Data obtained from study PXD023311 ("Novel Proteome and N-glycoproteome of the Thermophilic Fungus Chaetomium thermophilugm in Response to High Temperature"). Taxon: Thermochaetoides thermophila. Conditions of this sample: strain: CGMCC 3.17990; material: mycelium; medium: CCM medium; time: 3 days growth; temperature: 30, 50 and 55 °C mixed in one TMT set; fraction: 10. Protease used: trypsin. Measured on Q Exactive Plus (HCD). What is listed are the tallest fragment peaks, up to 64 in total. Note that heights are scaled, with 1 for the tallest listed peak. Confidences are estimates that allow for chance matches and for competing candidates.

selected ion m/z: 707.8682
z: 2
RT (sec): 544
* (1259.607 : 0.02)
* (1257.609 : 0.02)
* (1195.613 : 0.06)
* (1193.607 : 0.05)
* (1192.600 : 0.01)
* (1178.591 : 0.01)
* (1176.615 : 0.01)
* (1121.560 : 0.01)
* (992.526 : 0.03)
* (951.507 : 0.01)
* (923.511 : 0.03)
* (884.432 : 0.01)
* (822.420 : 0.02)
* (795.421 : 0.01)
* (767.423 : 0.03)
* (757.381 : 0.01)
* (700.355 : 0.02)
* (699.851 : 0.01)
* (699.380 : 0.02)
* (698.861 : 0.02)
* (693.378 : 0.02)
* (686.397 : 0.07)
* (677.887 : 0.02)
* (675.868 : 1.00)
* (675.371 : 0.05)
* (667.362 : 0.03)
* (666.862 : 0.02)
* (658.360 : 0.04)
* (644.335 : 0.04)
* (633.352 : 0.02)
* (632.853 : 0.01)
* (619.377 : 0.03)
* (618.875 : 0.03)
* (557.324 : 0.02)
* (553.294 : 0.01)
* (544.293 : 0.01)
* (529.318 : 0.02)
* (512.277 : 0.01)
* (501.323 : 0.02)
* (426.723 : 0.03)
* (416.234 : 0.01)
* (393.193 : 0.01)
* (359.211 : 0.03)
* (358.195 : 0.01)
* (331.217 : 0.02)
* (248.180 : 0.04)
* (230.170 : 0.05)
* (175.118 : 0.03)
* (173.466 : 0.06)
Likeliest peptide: [+229.1629]-EGIEHGVAM[+15.9949]AR, probability 90%
PTMs: a TMT 6/10/11-plex tag on the N-terminus and oxidation on M9
Error: -1.3 ppm
Matched intensity: 66%
Bond coverage: 9 of 10
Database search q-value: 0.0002
Species: Chaetomium thermophilum
Order not shown by the fragments: M9-A10
Marked peaks:
y(1)	175.12
y(3)	393.19
y(7)	757.38
b(1)	359.21
b(2)	416.23
b(3)	529.32
b(4)	658.36
b(5)	795.42
b(6) 2+	426.72
b(7)	951.51
y(7)-CH4SO	693.38
y(8)-CH4SO	822.42
y(10)-CH4SO	992.53
b(10)-CH4SO	1176.62
a(1)	331.22
a(3)	501.32
a(5)	767.42
a(7)	923.51
precursor-CH4SO 2+	675.87
precursor-H2O 2+	698.86
intact tag	230.17